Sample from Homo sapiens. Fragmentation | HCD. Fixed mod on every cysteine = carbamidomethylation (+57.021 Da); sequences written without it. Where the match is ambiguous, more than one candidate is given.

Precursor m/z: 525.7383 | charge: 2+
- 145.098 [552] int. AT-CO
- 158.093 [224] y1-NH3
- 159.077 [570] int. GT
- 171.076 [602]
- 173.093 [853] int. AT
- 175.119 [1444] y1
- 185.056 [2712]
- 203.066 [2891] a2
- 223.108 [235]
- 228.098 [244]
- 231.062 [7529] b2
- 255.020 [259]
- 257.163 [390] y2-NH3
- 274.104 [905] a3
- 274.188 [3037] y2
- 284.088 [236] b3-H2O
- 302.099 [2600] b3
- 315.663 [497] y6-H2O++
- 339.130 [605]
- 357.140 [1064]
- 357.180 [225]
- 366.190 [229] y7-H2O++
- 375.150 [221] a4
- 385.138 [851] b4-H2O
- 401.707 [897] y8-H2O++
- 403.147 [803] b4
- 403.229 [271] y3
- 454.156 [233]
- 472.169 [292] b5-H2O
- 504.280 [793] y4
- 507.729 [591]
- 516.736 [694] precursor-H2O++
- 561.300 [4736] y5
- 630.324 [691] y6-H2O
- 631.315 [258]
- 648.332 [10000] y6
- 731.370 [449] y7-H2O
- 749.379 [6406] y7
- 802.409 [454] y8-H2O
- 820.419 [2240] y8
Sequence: DDATSGTEVR [almost certain]
Theoretical neutral mass: 1049.4625 Da | Matched intensity: 88% | Bond coverage: 8 of 9 | Protein: Protein kinase C and casein kinase substrate in neurons protein 2 (PACSIN2, Q9UNF0) | Organism: Homo sapiens | Precursor neutral mass: 1049.462 Da | Order taken from the database: none